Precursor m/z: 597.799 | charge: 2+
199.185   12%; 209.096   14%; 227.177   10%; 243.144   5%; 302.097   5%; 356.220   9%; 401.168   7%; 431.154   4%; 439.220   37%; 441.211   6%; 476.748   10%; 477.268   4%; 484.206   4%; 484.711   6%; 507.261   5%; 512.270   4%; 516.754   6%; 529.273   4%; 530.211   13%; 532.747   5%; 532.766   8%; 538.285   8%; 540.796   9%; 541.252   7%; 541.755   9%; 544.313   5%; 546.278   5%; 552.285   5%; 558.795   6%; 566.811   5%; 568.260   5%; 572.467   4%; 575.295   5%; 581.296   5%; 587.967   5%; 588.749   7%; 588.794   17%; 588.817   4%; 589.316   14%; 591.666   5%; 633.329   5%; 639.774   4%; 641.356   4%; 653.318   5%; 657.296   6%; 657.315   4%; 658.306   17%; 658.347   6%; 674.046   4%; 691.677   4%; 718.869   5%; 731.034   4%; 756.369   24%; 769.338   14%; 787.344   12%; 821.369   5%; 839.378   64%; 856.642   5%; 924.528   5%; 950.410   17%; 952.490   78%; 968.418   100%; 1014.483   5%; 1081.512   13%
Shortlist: {"LLEGEDVKEY": "near certain, 99%"}
Formula: C53H83N11O20
Calculated mass: 1193.5816 Da
Explained intensity: 50%
Protein's organism: Bos taurus
Observed mass: 1193.583 Da
Peptide ends: one end was not made by the enzyme
Order not fixed by the main ion series: G4-E5, K8-E9
What each peak is:
968.418,y8
839.378,y7
439.220,y3
756.369,b7
588.794,prec-H2O^2+
950.410,y8-H2O
1081.512,y9
227.177,b2
541.755,y9^2+ iso1
356.220,b3
538.285,y4
541.252,y9^2+
401.168,int. GEDV
484.711,y8^2+
532.747,y9-NH3^2+
821.369,y7-H2O
507.261,b9^2+
302.097,int. GED
653.318,y5
657.315,b6

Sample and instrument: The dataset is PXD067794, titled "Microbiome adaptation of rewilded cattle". The material is from Bos taurus. Recorded for this sample: material: feces; setting: rewilded free-ranging herd, forest and coastal foraging; extract: microbial cell protein, in-gel tryptic digest. The digest was prepared with trypsin. The measurements were made on timsTOF Pro.